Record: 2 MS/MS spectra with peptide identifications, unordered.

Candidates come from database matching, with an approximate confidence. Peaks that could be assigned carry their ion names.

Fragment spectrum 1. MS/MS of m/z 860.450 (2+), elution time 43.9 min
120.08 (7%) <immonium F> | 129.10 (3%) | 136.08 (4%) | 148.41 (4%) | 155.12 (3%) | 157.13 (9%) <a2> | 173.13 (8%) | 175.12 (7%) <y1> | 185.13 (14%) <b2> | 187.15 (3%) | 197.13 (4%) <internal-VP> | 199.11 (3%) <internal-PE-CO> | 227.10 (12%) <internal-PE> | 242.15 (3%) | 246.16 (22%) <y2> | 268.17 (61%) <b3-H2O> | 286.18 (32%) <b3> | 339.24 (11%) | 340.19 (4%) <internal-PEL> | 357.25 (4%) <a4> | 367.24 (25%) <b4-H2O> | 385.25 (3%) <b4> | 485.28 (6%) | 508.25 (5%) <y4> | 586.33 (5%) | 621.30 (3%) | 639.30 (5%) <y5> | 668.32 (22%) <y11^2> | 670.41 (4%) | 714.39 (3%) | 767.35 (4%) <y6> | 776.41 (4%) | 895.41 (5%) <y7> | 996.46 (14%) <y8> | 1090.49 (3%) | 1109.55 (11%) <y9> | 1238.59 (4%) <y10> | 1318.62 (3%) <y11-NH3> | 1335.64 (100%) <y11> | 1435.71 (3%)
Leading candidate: ALTVPELTQQMFDAR - 0.99
From protein: Tubulin beta-6 chain (TUBB6, Q9BUF5)

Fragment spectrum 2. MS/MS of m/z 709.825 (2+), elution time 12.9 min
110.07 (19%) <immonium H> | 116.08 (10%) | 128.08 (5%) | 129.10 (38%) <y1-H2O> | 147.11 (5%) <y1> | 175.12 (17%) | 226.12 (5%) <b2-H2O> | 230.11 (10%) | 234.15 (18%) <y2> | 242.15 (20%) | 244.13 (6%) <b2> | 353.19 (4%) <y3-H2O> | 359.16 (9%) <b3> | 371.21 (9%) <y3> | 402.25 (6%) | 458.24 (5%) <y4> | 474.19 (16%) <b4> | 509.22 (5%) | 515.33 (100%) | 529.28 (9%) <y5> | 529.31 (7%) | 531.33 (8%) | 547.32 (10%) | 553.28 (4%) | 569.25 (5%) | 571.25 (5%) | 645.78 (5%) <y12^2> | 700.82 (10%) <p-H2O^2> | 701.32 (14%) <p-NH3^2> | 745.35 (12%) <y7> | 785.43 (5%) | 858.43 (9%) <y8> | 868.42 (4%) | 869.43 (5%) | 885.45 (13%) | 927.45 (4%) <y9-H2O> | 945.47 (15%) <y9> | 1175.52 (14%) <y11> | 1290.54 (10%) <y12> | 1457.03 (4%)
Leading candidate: KDDDSLSEASHSK - 0.99
From protein: Zinc finger protein 740 (ZNF740, Q8NDX6)

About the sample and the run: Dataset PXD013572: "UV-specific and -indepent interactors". This sample is of Homo sapiens origin. The sample: strain: U2OS Flp-In/T-REx; material: cells, chromatin-enriched fraction; treatment: UV-C irradiation; dose: 20 J/m2; time: 1 h after UV; medium: DMEM with 10% fetal bovine serum. Protein digestion was performed with trypsin. Precursors were fragmented using HCD; instrument: Q Exactive.